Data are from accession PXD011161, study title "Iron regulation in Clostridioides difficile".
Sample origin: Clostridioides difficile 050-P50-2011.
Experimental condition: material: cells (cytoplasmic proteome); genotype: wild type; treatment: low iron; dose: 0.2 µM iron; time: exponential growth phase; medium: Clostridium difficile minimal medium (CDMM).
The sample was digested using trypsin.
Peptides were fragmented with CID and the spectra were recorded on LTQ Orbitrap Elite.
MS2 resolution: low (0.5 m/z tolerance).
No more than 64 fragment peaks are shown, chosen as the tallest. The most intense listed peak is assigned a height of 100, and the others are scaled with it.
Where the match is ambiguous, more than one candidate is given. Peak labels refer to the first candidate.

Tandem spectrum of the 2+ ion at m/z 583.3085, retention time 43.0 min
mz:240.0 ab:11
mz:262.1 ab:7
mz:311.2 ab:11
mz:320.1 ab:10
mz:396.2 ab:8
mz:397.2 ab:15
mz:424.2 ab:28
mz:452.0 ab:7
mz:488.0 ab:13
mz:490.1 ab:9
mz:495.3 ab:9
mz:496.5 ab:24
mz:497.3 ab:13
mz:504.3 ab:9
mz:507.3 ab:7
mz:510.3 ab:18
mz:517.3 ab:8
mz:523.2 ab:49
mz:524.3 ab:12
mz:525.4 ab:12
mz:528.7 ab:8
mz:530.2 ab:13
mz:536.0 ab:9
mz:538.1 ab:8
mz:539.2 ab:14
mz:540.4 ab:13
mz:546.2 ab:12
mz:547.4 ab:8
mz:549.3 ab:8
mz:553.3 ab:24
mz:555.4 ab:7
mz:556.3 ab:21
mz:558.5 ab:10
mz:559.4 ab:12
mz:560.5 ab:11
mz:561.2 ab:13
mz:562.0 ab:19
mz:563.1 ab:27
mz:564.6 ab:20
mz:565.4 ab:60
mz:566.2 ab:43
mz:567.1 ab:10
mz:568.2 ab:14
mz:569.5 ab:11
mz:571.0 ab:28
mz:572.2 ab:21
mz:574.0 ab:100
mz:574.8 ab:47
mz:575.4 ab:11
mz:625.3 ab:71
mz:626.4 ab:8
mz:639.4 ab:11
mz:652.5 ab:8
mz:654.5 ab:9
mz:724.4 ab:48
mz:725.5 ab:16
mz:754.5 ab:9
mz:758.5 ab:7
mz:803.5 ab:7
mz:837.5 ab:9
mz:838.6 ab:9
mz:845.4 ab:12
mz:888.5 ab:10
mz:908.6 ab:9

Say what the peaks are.
mz,ion
397.2,y3
496.5,y4
625.3,y5
724.4,y6
837.5,y7
908.6,y8
311.2,b3-H2O
424.2,b4-H2O
523.2,b5-H2O
652.5,b6-H2O
574.0,prec-H2O++
524.3,b5-H2O 13C
626.4,y5 13C
725.5,y6 13C

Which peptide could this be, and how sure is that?
EQALVEVSYK
Certainty: very strong

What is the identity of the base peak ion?
At m/z 574.0 the ion is prec-H2O++, which denotes the whole peptide after loss of water.

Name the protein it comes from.
NUDIX family hydrolase (SAMEA1710456_02051, A0AAX3H078), residues 120 to 129 (not unique: other genes encoding it, 2).

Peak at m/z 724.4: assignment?
The signal at m/z 724.4 corresponds to y6, namely the last 6 residues (VEVSYK), charge 1+.